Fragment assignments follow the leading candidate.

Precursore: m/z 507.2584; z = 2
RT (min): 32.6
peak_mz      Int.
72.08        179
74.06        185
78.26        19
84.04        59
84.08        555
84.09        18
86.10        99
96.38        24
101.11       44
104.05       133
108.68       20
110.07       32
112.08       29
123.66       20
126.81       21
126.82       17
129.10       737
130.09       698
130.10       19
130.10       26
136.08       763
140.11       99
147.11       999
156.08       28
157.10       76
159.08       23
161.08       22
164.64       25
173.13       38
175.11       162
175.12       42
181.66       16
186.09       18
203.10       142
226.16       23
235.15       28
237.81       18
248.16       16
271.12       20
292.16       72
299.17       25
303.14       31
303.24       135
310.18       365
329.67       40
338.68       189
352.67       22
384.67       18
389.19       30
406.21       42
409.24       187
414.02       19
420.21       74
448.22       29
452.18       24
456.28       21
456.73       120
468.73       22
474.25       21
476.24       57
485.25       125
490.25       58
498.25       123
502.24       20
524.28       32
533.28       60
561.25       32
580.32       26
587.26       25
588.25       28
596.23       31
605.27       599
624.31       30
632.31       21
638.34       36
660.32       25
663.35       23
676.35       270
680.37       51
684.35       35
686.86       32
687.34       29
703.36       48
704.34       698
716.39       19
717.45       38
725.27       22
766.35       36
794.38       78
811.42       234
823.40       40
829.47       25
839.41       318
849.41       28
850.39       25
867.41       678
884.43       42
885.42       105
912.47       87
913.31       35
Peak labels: immonium V 72.08, a1 74.06, immonium K-NH3 84.08, immonium K 101.11, immonium M 104.05, y1-H2O 129.10, y1-NH3 130.09, y1-H2O M+1 130.10, immonium Y 136.08, y1 147.11, a2 175.11, b2 203.10, y2-H2O 292.16, b5^2 303.14, y2 310.18, b6^2 352.67, y6^2 406.21, y3 409.24, y7-NH3^2 448.22, y7^2 456.73, b4 490.25, precursor-H2O^2 498.25, y4 524.28, b5-H2O 587.26, b5-NH3 588.25, b5 605.27, y5-NH3 663.35, a6 676.35, y5 680.37, b6 704.34, y6-NH3 794.38, y6 811.42, a7 839.41, b7-H2O 849.41, b7 867.41, y7 912.47
Assignment: TTMRDVYK, high, 99%
Modifications: none
Calculated mass: 1012.5012 Da
Error: +1.1 ppm
Share of listed intensity explained: 78%
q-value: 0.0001
Neutral mass: 1012.502 Da
Order taken from the database: none

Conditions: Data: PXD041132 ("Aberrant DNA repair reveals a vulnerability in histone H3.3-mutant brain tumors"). Origin (species): Homo sapiens. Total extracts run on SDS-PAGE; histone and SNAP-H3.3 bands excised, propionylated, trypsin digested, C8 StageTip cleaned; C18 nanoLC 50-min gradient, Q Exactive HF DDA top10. Conditions of this sample: strain: U2OS; material: cells (histone gel bands from total extract). Digestion of the proteins employed trypsin. The peptide ions were fragmented by HCD; the mass spectrometer was Q Exactive HF.